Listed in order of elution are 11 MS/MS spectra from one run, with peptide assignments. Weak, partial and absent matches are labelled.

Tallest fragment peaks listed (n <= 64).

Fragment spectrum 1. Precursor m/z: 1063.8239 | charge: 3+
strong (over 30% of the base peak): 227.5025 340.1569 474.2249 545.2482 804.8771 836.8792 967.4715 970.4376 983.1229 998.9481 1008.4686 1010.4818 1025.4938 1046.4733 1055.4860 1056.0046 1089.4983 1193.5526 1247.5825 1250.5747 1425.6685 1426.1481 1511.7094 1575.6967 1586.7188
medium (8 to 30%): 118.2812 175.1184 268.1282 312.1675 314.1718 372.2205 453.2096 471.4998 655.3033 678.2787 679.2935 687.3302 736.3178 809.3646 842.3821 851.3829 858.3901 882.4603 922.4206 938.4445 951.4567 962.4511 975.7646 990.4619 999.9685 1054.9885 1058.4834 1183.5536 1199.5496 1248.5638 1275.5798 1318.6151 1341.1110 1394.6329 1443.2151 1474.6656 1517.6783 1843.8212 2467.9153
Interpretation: GGAGPP(+15.99)GP(+15.99)EGGKGAAGPP(+15.99)GPP(+15.99)GSAGTP(+15.99)GLQGM(+15.99)P(+15.99)GER - 25%; GGAGP(+15.99)P(+15.99)GPEGGKGAAGPP(+15.99)GPP(+15.99)GSAGTP(+15.99)GLQGM(+15.99)P(+15.99)GER - 10%
The site of the modification is ambiguous.
Neutral mass: 3188.450 Da
Fragment annotation (first sequence):
- y1, 175.1184
- y4, 474.2249
- y6, 678.2787
- y10, 1089.4983
- y10 2+, 545.2482
- y12, 1247.5825
- y13, 1318.6151
- y16, 1575.6967
- y17 2+, 836.8792
- y20 2+, 970.4376
- y21 2+, 998.9481
- y31 2+, 1425.6685
- b5, 340.1569
- b6, 453.2096
- b15, 1193.5526
- b16, 1250.5747
- b19, 1517.6783
- y10-CH4SO, 1025.4938
- y16-CH4SO, 1511.7094
- y17-CH4SO 2+, 804.8771
- y20-CH4SO 2+, 938.4445
- y28-NH3 2+, 1275.5798
- b29-H2O 2+, 1183.5536
- a5, 312.1675
- int. GPP(+15.99), 268.1282

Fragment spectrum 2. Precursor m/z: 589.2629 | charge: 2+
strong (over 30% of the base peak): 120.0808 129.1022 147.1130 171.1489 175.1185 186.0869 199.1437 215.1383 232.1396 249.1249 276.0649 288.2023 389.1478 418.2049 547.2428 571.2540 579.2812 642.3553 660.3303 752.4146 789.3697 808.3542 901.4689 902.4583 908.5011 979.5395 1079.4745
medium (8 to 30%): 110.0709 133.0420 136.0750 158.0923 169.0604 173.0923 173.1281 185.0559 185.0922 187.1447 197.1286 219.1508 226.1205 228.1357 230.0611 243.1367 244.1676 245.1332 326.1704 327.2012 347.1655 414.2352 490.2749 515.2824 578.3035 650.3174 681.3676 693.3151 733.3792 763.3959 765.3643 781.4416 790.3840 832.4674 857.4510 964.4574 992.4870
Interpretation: C(+57.02)DLELEAN(+0.98)GR - 99%
PTMs: carbamidomethylation on C1 and deamidation on N8
Mass error: +2.7 ppm
Intensity explained: 27%
Neutral mass: 1176.511 Da
Residues whose order the peaks leave open: C1-D2
Fragment annotation:
- y1, 175.1185
- y2, 232.1396
- y3, 347.1655
- y4, 418.2049
- y5, 547.2428
- y6, 660.3303
- y7, 789.3697
- y8, 902.4583
- b2, 276.0649
- b3, 389.1478
- y1-NH3, 158.0923
- a1, 133.0420

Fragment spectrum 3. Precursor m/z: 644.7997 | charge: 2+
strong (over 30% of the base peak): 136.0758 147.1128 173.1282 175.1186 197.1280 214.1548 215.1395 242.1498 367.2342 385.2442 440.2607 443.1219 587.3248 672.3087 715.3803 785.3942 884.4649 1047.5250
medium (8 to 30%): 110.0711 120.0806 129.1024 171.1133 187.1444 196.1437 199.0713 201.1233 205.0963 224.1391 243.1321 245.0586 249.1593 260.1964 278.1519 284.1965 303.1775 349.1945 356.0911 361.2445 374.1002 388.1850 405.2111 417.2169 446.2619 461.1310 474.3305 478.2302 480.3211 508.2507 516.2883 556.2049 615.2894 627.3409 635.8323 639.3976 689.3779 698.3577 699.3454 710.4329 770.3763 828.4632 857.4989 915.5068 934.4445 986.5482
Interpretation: C(+39.99)TESLQANVQR - 75%
Neutral mass: 1287.585 Da
Fragment annotation:
- y1, 175.1186
- y2, 303.1775
- y4, 516.2883
- y5, 587.3248
- y6, 715.3803
- y7, 828.4632
- y8, 915.5068
- b2, 245.0586
- b3, 374.1002
- b4, 461.1310
- y6-NH3, 698.3577
- b3-H2O, 356.0911
- b4-H2O, 443.1219
- b5-H2O, 556.2049

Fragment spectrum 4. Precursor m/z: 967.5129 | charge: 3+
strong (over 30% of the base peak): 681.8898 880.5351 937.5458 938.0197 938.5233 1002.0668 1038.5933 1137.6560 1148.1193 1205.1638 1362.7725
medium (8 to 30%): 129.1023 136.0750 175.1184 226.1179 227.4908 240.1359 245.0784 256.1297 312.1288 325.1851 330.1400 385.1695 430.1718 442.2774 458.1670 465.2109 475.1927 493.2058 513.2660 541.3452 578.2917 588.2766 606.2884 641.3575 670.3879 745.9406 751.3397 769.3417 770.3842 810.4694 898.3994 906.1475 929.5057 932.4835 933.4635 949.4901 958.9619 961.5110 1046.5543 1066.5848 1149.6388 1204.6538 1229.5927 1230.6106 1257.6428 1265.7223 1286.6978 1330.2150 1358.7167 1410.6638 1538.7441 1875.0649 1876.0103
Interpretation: GGAGSYIYEKPSAEKPQVTGPIEVPVAR - 99%
PTMs: none
Mass error: +3.1 ppm
Intensity explained: 80%
Neutral mass: 2899.517 Da
Specificity: one end was not made by the enzyme
Residues whose order the peaks leave open: G1-S5, P11-E14, P21-I22, P25-A27
Fragment annotation:
- y1, 175.1184
- y4, 442.2774
- y5, 541.3452
- y6, 670.3879
- y8, 880.5351
- y9, 937.5458
- y10, 1038.5933
- y11, 1137.6560
- y12, 1265.7223
- y13, 1362.7725
- y13 2+, 681.8898
- y14 2+, 745.9406
- y18 2+, 938.0197
- y19 2+, 1002.0668
- y20 2+, 1066.5848
- y21 2+, 1148.1193
- y22 2+, 1204.6538
- b5, 330.1400
- b6, 493.2058
- b7, 606.2884
- b8, 769.3417
- b9, 898.3994
- b14, 1410.6638
- b15, 1538.7441
- y18-NH3 2+, 929.5057
- b5-H2O, 312.1288
- b6-H2O, 475.1927
- b7-H2O, 588.2766
- b8-H2O, 751.3397
- a6, 465.2109
- a7, 578.2917
- prec-H2O 3+, 961.5110
- int. PQ, 226.1179
- int. PSA, 256.1297
- int. PQV, 325.1851
- int. PSAE, 385.1695
- int. PSAEK, 513.2660
- imm. Y, 136.0750
- y18 2+ 13C, 938.5233
- y22 2+ 13C, 1205.1638

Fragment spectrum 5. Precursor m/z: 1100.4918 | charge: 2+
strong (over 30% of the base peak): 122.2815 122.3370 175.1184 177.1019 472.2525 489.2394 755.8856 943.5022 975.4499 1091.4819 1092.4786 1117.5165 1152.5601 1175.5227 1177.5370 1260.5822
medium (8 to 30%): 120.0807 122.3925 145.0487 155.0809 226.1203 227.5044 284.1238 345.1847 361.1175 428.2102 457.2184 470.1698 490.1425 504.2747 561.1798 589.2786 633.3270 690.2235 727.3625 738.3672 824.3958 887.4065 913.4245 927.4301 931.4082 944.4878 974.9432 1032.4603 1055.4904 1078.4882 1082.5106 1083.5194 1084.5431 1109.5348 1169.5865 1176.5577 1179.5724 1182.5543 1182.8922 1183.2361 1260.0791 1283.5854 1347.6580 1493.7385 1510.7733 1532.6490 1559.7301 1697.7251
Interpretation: C(+39.99)SVC(+57.02)AEPIMPEPGREETVR - 40%
Neutral mass: 2198.969 Da
Fragment annotation:
- y1, 175.1184
- y4, 504.2747
- y5, 633.3270
- y8, 943.5022
- y10, 1169.5865
- y13, 1510.7733
- y13 2+, 755.8856
- b4, 490.1425
- b5, 561.1798
- b6, 690.2235
- y10-NH3, 1152.5601
- y11-NH3, 1283.5854
- y13-NH3, 1493.7385
- y16-NH3 2+, 927.4301
- prec-H2O 2+, 1091.4819
- int. EPG, 284.1238
- int. C(+57.02)AE, 361.1175

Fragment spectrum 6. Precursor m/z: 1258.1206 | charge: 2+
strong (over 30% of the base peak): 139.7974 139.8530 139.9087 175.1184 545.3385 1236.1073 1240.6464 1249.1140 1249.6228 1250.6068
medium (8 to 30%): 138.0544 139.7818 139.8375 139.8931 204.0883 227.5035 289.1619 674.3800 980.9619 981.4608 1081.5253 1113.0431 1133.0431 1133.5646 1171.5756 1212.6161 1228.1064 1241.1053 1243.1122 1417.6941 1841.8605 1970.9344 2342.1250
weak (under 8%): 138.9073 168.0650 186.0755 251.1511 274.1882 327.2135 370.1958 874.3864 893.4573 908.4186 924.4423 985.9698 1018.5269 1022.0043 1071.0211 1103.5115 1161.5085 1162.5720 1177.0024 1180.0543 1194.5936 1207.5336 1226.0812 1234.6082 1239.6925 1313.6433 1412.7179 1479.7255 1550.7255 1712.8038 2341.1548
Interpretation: no reliable match
Neutral mass: 2514.227 Da

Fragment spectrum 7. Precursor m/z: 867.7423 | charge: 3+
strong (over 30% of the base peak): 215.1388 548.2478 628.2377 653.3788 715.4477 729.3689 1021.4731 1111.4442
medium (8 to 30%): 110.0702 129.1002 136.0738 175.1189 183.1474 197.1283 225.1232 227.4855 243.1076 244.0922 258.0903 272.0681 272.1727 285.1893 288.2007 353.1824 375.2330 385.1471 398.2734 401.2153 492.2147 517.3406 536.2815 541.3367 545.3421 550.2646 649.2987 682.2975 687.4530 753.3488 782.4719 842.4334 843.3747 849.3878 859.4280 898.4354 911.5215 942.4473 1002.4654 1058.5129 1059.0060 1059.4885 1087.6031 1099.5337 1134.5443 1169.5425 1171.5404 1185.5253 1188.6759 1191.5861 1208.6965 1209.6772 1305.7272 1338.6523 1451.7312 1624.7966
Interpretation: EIQN(+0.98)PQEHPGLGSNPC(+57.02)IPFFYR - 60%; EIQNPQ(+0.98)EHPGLGSNPC(+57.02)IPFFYR - 10%; EIQNPQEHPGLGSNPC(+57.02)IPFFYR via the M+1 peak - 5%; EIQNPQEHPGLGSN(+0.98)PC(+57.02)IPFFYR - 5%
Neutral mass: 2600.205 Da
Fragment annotation (first sequence):
- y1, 175.1189
- y5, 729.3689
- y8, 1099.5337
- y8 2+, 550.2646
- y14, 1624.7966
- y18 2+, 1058.5129
- b19 2+, 1059.0060
- y20-NH3 2+, 1171.5404
- b2-H2O, 225.1232
- b3-H2O, 353.1824
- a2, 215.1388
- imm. H, 110.0702
- imm. Y, 136.0738

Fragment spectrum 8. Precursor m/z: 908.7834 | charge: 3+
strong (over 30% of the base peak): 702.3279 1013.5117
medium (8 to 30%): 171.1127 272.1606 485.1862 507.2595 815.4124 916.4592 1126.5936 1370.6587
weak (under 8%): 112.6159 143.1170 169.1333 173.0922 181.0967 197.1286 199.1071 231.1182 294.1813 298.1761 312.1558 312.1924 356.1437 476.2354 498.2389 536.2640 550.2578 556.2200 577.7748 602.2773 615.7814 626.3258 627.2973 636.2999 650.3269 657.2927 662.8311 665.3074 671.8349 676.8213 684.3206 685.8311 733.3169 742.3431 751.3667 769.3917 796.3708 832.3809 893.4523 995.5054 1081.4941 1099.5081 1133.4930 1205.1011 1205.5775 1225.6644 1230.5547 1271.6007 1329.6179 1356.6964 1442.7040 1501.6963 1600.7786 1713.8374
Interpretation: VATPVDWKN(-17.03)GDSVM(+15.99)VLPTIPEEEAK - 60%
Neutral mass: 2723.328 Da
Fragment annotation:
- y4, 476.2354
- y6, 702.3279
- y7, 815.4124
- y8, 916.4592
- y9, 1013.5117
- y9 2+, 507.2595
- y10, 1126.5936
- y11, 1225.6644
- b2, 171.1127
- b3, 272.1606
- b7, 769.3917
- b12 2+, 627.2973
- b13 2+, 676.8213
- y6-H2O, 684.3206
- y9-H2O, 995.5054
- y16-NH3, 1713.8374
- b7-H2O, 751.3667
- a2, 143.1170
- int. PV-CO, 169.1333
- int. AT, 173.0922
- int. TP-H2O, 181.0967
- int. PV, 197.1286
- int. TP, 199.1071
- int. LPT-H2O, 294.1813
- int. TPV, 298.1761
- int. PVD, 312.1558
- int. LPT, 312.1924
- int. PEE, 356.1437
- int. PEEE, 485.1862
- int. PEEEA, 556.2200
- int. PVDWK, 626.3258

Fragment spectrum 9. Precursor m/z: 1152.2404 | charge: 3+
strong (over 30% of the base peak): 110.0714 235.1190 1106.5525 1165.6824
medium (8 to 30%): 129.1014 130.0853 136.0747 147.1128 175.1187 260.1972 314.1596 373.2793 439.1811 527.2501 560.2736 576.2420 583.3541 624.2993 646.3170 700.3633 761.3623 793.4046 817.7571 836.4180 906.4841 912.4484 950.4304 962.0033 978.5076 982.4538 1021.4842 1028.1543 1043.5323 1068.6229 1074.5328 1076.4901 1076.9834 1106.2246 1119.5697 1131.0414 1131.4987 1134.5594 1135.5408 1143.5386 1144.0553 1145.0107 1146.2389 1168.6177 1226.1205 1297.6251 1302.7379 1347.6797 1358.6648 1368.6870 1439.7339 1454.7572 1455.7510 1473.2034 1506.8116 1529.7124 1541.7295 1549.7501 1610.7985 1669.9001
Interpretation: HPPEDGKPNYLNC(+57.02)YVYGFHPPQIEIDLLK via the M+1 peak - 85%
PTMs: carbamidomethylation on C13
Intensity explained: 48%
Neutral mass: 3453.699 Da (M+1 peak)
Residues whose order the peaks leave open: H1-P2, P3-D5, G6-K7, P8-V15, G17-F18, P21-D26
Fragment annotation:
- y1, 147.1128
- y2, 260.1972
- y3, 373.2793
- y9, 1068.6229
- y10, 1165.6824
- y10 2+, 583.3541
- y11, 1302.7379
- y13, 1506.8116
- y14, 1669.9001
- y24 2+, 1439.7339
- b2, 235.1190
- b5, 576.2420
- b7, 761.3623
- b18 2+, 1076.4901
- b19 2+, 1145.0107
- y1-H2O, 129.1014
- y1-NH3, 130.0853
- b3-H2O, 314.1596
- prec-NH3 3+, 1146.2389
- int. PPED, 439.1811
- int. PEDGK, 527.2501
- int. PPEDGK, 624.2993
- imm. H, 110.0714
- imm. Y, 136.0747
- b18 2+ 13C, 1076.9834

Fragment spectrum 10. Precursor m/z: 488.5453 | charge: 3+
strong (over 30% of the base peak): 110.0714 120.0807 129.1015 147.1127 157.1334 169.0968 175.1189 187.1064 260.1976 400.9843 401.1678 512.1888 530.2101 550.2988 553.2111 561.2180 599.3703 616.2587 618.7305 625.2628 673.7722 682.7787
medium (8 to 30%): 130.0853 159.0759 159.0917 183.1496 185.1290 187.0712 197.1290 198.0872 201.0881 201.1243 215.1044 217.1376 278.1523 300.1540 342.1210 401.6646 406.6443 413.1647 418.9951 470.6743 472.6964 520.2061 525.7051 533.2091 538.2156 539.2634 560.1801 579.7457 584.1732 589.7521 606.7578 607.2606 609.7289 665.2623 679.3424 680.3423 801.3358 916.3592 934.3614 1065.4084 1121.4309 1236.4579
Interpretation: VDALMDEINFMK plus a calcium ion in place of two protons (+37.947 Da), site not determined - 90%
Neutral mass: 1462.614 Da
Fragment annotation:
- y1, 147.1127
- y2, 278.1523
- y4, 539.2634
- y7, 934.3614
- y8, 1065.4084
- y8 2+, 533.2091
- y9 2+, 589.7521
- y10 2+, 625.2628
- y11 2+, 682.7787
- b2, 215.1044
- y1-H2O, 129.1015
- y1-NH3, 130.0853
- y7-H2O, 916.3592
- y10-H2O 2+, 616.2587
- y11-H2O 2+, 673.7722
- a2, 187.1064
- int. DAL, 300.1540
- imm. F, 120.0807

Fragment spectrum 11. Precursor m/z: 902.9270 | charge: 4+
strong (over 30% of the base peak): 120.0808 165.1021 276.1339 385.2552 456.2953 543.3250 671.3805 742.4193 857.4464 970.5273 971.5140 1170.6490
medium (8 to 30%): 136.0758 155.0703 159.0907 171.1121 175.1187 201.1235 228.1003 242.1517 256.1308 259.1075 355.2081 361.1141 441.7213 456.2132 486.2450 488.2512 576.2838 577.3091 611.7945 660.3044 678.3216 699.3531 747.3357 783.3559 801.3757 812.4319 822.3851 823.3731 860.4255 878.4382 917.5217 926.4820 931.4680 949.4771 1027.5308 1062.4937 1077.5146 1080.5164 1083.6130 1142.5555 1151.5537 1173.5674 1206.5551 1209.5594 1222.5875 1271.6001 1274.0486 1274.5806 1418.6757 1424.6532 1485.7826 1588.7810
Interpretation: FQSSAVMALQEAC(+57.02)EAYLVGLFEDTNLC(+57.02)AIHAK and a sodium ion in place of a proton (+21.982 Da), position not fixed by the fragments - 40%
Neutral mass: 3607.679 Da
Fragment annotation:
- y3, 355.2081
- y6, 699.3531
- y7, 812.4319
- y8, 926.4820
- y9, 1027.5308
- y10, 1142.5555
- y11, 1271.6001
- y12, 1418.6757
- y14, 1588.7810
- y20 2+, 1173.5674
- b2, 276.1339
- b8, 822.3851
- y2-NH3, 201.1235
- b2-NH3, 259.1075
- int. EAC(+57.02), 361.1141
- imm. F, 120.0808
- imm. Y, 136.0758

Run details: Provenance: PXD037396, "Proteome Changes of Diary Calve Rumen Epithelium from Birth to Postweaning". The specimen is from Bos taurus. Experimental condition: strain: Holstein; material: rumen epithelium. The enzyme used for digestion was trypsin. Peptides were fragmented with HCD and the spectra were recorded on Q Exactive HF.